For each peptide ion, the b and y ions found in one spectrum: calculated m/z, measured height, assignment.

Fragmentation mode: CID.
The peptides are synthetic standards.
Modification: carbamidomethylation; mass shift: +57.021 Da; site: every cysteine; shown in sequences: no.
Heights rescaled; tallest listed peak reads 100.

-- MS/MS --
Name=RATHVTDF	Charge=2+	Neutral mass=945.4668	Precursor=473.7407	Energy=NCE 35
m/z,Relative,Annotation
166.086,7,y(1)
228.146,1,b(2)
233.630,3,b(4)++
281.113,10,y(2)
283.164,10,b(5)++
329.193,2,b(3)
333.688,28,b(6)++
382.161,25,y(3)
391.201,100,b(7)++
466.252,18,b(4)
565.320,35,b(5)
618.288,1,y(5)
666.368,10,b(6)
781.395,4,b(7)

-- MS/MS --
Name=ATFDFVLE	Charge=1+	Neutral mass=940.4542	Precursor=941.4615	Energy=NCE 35
m/z,Relative,Annotation
435.187,8,b(4)
507.281,2,y(4)
582.256,19,b(5)
622.308,8,y(5)
681.324,100,b(6)
769.377,8,y(6)
794.408,91,b(7)
870.424,2,y(7)

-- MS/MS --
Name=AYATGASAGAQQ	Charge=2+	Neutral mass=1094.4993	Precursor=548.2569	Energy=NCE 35
m/z,Relative,Annotation
235.108,6,b(2)
275.135,9,y(2)
306.145,9,b(3)
346.172,3,y(3)
403.194,31,y(4)
407.193,19,b(4)
464.214,5,b(5)
474.231,33,y(5)
535.251,69,b(6)
561.263,100,y(6)
622.283,17,b(7)
632.300,7,y(7)
689.321,23,y(8)
693.320,28,b(8)
750.342,8,b(9)
790.369,21,y(9)
821.379,18,b(10)
861.406,4,y(10)
949.437,45,b(11)

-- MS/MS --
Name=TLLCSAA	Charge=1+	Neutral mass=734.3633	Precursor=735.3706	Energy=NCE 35
m/z,Relative,Annotation
215.139,1,b(2)
248.124,2,y(3)
328.223,4,b(3)
408.155,20,y(4)
488.254,20,b(4)
521.239,25,y(5)
575.286,16,b(5)
634.323,1,y(6)
646.323,100,b(6)

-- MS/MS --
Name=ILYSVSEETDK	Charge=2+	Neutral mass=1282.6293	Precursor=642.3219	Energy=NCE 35
m/z,Relative,Annotation
227.175,17,b(2)
262.140,1,y(2)
363.187,3,y(3)
390.239,6,b(3)
477.271,4,b(4)
492.230,5,y(4)
529.238,23,y(9)++
576.339,12,b(5)
585.780,2,y(10)++
621.273,9,y(5)
663.371,2,b(6)
708.305,57,y(6)
792.414,1,b(7)
807.373,15,y(7)
894.405,35,y(8)
921.456,2,b(8)
1022.504,1,b(9)
1057.468,100,y(9)
1137.531,2,b(10)
1170.552,4,y(10)

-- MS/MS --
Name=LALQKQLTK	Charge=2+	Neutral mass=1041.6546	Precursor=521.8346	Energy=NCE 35
m/z,Relative,Annotation
185.128,16,b(2)
248.160,11,y(2)
298.213,9,b(3)
341.716,2,b(6)++
361.245,11,y(3)
373.232,3,y(6)++
398.258,2,b(7)++
426.271,8,b(4)
429.774,100,y(7)++
448.782,2,b(8)++
465.293,53,y(8)++
489.303,23,y(4)
554.366,5,b(5)
617.398,41,y(5)
682.425,9,b(6)
745.457,39,y(6)
795.509,19,b(7)
858.541,29,y(7)
896.556,20,b(8)
929.578,3,y(8)

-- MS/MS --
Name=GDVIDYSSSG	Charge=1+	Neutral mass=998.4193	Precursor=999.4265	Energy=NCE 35
m/z,Relative,Annotation
385.208,1,b(4)
500.199,14,y(5)
615.226,14,y(6)
663.298,68,b(6)
728.310,11,y(7)
750.330,66,b(7)
827.378,4,y(8)
837.362,51,b(8)
924.395,100,b(9)

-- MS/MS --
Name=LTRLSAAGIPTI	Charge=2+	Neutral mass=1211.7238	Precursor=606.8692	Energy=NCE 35
m/z,Relative,Annotation
233.150,3,y(2)
330.202,48,y(3)
442.272,1,b(9)++
443.286,2,y(4)
484.324,2,b(4)
490.798,3,b(10)++
500.308,2,y(5)
541.322,7,b(11)++
550.327,1,y(11)++
571.356,4,b(5)
642.393,3,b(6)
713.430,5,b(7)
770.452,2,b(8)
883.536,100,b(9)

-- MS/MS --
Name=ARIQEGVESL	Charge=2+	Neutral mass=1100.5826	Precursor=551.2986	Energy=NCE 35
m/z,Relative,Annotation
219.134,33,y(2)
228.146,4,b(2)
341.230,3,b(3)
348.177,27,y(3)
377.714,9,b(7)++
442.235,15,b(8)++
447.245,2,y(4)
469.288,28,b(4)
485.751,67,b(9)++
504.266,9,y(5)
598.331,17,b(5)
633.309,16,y(6)
655.352,6,b(6)
754.421,100,b(7)
761.368,2,y(7)
874.452,7,y(8)
883.463,76,b(8)
970.495,13,b(9)

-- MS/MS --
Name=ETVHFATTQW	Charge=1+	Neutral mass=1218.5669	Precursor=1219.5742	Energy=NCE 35
m/z,Relative,Annotation
467.225,41,b(4)
535.251,7,y(4)
614.293,100,b(5)
685.330,86,b(6)
753.357,17,y(6)
786.378,62,b(7)
887.426,59,b(8)
890.416,48,y(7)
989.484,10,y(8)
1015.484,72,b(9)
1090.532,7,y(9)

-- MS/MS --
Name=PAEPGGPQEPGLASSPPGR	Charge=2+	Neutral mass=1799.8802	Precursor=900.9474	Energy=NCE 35
m/z,Relative,Annotation
298.140,2,b(3)
329.193,1,y(3)
426.246,20,y(4)
452.214,1,b(5)
509.235,2,b(6)
513.278,7,y(5)
598.307,1,y(12)++
600.310,10,y(6)
646.833,3,y(13)++
671.347,13,y(7)
675.344,2,y(14)++
734.347,4,b(8)
752.381,100,y(16)++
784.431,1,y(8)
816.902,12,y(17)++
841.453,2,y(9)
852.421,1,y(18)++
863.389,23,b(9)
938.505,67,y(10)
1067.548,8,y(11)
1130.548,4,b(12)
1201.585,4,b(13)
1288.617,2,b(14)
1292.659,11,y(13)
1349.681,4,y(14)
1375.649,10,b(15)
1406.702,2,y(15)
1503.755,11,y(16)

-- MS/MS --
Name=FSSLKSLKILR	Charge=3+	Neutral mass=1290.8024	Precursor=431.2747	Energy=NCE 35
m/z,Relative,Annotation
175.119,9,y(1)
201.147,5,y(3)++
235.108,11,b(2)
265.195,2,y(4)++
282.163,1,b(5)++
288.203,9,y(2)
321.737,2,y(5)++
322.140,2,b(3)
365.253,9,y(6)++
382.221,10,b(7)++
401.287,23,y(3)
435.224,1,b(4)
446.269,1,b(8)++
485.842,14,y(8)++
502.811,4,b(9)++
529.382,100,y(4)
559.353,3,b(10)++
563.319,2,b(5)
572.874,67,y(10)++
642.466,3,y(5)
650.351,2,b(6)
729.498,9,y(6)
763.435,3,b(7)
857.593,1,y(7)

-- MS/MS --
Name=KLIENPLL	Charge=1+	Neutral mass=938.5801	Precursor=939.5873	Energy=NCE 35
m/z,Relative,Annotation
342.239,16,y(3)
355.270,5,b(3)
456.282,14,y(4)
484.313,19,b(4)
585.324,4,y(5)
598.356,36,b(5)
695.409,18,b(6)
698.408,4,y(6)
808.493,100,b(7)
811.492,4,y(7)

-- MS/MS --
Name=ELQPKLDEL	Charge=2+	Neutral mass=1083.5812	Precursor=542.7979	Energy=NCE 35
m/z,Relative,Annotation
243.134,8,b(2)
261.145,3,y(2)
298.674,2,b(5)++
355.216,1,b(6)++
357.705,3,y(6)++
371.193,11,b(3)
376.171,4,y(3)
412.729,15,b(7)++
421.735,7,y(7)++
468.245,15,b(4)
477.251,22,b(8)++
478.277,4,y(8)++
489.255,3,y(4)
617.350,3,y(5)
709.424,1,b(6)
714.403,100,y(6)
824.451,3,b(7)
842.462,8,y(7)
953.494,6,b(8)